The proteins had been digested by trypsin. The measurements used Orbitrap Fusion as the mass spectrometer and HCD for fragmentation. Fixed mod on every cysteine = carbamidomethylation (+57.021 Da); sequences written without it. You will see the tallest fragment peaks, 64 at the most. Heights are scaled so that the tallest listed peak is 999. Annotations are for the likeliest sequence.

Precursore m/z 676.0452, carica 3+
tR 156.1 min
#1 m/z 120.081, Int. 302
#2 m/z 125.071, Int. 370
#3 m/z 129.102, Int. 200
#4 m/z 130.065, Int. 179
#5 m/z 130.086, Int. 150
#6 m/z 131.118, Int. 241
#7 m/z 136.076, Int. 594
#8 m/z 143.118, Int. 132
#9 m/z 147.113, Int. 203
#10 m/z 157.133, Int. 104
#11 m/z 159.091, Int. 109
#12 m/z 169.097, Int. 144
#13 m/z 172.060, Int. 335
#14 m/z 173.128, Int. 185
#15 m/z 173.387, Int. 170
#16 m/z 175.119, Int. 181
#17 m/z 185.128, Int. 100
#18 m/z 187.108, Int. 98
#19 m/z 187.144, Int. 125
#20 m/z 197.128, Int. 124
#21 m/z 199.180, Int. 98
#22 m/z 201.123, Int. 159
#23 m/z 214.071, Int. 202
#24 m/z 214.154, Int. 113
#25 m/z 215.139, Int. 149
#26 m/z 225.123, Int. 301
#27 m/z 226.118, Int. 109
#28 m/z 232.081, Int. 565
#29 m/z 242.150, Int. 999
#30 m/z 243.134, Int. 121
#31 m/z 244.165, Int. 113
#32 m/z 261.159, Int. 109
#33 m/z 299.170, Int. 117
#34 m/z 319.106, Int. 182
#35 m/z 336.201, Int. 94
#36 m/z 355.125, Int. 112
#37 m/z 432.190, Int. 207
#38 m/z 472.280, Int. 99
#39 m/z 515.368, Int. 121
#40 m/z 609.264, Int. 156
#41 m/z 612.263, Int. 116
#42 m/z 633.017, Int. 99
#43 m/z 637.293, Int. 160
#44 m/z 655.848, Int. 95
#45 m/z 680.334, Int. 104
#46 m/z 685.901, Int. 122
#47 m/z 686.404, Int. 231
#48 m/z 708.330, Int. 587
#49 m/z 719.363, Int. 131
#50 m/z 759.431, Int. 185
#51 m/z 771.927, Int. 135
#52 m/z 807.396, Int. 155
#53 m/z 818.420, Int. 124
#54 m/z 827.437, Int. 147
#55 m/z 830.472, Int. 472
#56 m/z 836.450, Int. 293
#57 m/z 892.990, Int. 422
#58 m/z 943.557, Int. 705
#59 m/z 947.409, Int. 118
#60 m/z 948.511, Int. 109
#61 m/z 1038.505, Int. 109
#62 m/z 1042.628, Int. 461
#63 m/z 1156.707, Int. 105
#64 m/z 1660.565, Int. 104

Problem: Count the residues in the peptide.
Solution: 18 residues in total.

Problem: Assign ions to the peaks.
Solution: 175.12 (y1+ +R) | 515.37 (y4+ +VLK) | 759.43 (y6+ +ED) | 830.47 (y7+ +A) | 943.56 (y8+ +L) | 472.28 (y8++) | 1042.63 (y9+ +V) | 685.90 (y12++ +TNL) | 771.93 (y14++ +GD) | 836.45 (y15++ +E) | 892.99 (y16++ +I) | 242.15 (b2+ +IQ) | 827.44 (y15-H2O++) | 948.51 (y17-NH3++) | 225.12 (b2-NH3+) | 214.15 (a2+)

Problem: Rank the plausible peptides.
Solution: IQIEGDTNLVLAEDVLKR
Certainty: 0.99

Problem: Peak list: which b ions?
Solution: b2.

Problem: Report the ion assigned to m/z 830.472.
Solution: The ion at m/z 830.472 is y7+, corresponding to the last 7 residues (AEDVLKR), charge 1+.

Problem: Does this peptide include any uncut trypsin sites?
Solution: The peptide has 1, after K17.